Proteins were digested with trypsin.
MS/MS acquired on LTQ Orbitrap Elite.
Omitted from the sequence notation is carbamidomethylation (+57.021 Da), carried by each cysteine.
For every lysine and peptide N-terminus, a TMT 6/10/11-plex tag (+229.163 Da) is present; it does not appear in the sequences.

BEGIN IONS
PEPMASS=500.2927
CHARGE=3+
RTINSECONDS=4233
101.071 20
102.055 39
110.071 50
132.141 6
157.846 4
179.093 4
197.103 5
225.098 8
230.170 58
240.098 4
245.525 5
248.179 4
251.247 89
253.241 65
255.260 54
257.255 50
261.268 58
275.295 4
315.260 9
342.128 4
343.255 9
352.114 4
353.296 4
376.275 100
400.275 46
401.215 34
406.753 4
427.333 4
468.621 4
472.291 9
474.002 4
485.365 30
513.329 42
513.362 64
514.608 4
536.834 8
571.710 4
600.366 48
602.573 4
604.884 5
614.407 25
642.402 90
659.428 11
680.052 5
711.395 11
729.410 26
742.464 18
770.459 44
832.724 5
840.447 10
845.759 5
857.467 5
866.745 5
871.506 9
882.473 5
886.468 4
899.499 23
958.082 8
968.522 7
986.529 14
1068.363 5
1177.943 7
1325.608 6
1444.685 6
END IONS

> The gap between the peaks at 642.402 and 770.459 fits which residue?
Observed 128.057, residue mass 128.059, matched to glutamine (Q).

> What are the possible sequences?
LGLEQESHK
Reliability: 99%

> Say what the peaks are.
{"376.275": "y1", "513.329": "y2", "600.366": "y3", "729.410": "y4", "857.467": "y5", "343.255": "b1", "400.275": "b2", "513.362": "b3", "642.402": "b4", "770.459": "b5", "899.499": "b6", "986.529": "b7", "711.395": "y4-H2O", "840.447": "y5-NH3", "882.473": "b6-NH3", "968.522": "b7-H2O", "315.260": "a1", "485.365": "a3", "614.407": "a4", "742.464": "a5", "871.506": "a6", "197.103": "internal SH-CO", "225.098": "internal SH", "101.071": "Q immonium", "102.055": "E immonium", "110.071": "H immonium", "230.170": "tag ion"}

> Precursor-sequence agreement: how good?
The theoretical value, m/z 500.2925, yields a relative error of +0.4 ppm.

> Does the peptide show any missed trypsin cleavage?
Zero.

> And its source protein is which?
RIB43A-like with coiled-coils protein 2 (MGAL_10B031858, A0A8B6FBZ7), residues 346 to 354.